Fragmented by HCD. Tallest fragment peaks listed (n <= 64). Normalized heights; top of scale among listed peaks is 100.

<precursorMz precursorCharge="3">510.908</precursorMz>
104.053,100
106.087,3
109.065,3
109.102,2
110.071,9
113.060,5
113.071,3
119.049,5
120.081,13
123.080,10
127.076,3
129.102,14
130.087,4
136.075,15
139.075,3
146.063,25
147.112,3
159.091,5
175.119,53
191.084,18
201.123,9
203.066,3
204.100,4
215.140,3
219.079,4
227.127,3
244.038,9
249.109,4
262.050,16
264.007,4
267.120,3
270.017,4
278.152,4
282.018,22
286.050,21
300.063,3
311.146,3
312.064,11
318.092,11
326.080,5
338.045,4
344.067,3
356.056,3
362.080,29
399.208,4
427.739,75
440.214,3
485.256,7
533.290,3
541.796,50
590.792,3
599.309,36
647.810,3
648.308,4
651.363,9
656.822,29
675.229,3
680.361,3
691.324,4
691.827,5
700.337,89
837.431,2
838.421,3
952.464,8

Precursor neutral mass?
Take the m/z, subtract 1.00728, multiply what remains by 3, and you get 1529.702 Da.

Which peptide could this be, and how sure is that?
MSDDIDWLRSHR (high, 99%)

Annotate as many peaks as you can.
175.119 -> y1 +R, 399.208 -> y3 +SH, 427.739 -> y6^2 +WLR, 485.256 -> y7^2 +D, 541.796 -> y8^2 +I, 599.309 -> y9^2 +D, 656.822 -> y10^2 +D, 700.337 -> y11^2 +S, 219.079 -> b2 +MS, 651.363 -> y5-17, 952.464 -> y7-17, 590.792 -> y9-17^2, 648.308 -> y10-17^2, 691.827 -> y11-17^2, 191.084 -> a2, 203.066 -> internal-SD, 318.092 -> internal-SDD, 104.053 -> immonium M, 110.071 -> immonium H, 159.091 -> immonium W

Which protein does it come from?
A-kinase anchor protein 4 (AKAP4, Q5JQC9), residues 10 to 21.

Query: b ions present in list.
b2.

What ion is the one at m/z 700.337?
The ion y11^2 gives the peak at m/z 700.337; it corresponds to the last 11 residues (SDDIDWLRSHR), charge 2+.